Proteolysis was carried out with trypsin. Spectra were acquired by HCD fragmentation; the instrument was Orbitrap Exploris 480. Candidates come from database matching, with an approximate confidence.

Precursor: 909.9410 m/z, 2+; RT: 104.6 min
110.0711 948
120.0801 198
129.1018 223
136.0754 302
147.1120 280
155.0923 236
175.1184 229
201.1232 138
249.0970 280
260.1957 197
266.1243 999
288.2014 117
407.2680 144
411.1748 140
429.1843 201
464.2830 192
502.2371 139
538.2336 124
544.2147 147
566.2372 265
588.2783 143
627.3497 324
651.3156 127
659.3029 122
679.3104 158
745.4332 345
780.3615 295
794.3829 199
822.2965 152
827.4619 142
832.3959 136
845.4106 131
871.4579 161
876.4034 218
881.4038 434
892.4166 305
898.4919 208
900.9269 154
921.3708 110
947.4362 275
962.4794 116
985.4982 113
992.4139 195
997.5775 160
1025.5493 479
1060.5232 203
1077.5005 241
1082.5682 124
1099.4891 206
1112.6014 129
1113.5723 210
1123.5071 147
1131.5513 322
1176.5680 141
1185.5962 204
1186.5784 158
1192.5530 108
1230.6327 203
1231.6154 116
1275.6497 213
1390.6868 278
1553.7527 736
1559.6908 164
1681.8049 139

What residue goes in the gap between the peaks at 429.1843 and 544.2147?
Gap: 115.0304 | Match: aspartate (D) | Residue mass: 115.0269

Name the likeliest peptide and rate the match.
HQYDYDVATVYGFLK
Posterior probability: 0.99
Also possible: none

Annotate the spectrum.
ion	m/z
immonium H	110.07
immonium F	120.08
y1-H2O	129.10
immonium Y	136.08
y1	147.11
int TV	201.12
b2-NH3	249.10
y2	260.20
b2	266.12
y3	407.27
b3-H2O	411.17
b3	429.18
y4	464.28
b9-H2O(2+)	538.23
b4	544.21
y5	627.35
b6	822.30
y7	827.46
y14-H2O(2+)	832.40
y8	898.49
prec-H2O(2+)	900.93
b7	921.37
b8	992.41
y9	997.58
y10	1112.60
y11	1275.65
y12	1390.69
y13	1553.75
b13	1559.69
y14	1681.80

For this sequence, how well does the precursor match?
Compared with the calculated m/z (909.9385), the error amounts to +2.7 ppm.

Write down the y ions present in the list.
y1, y2, y3, y4, y5, y7, y8, y9, y10, y11, y12, y13 and y14.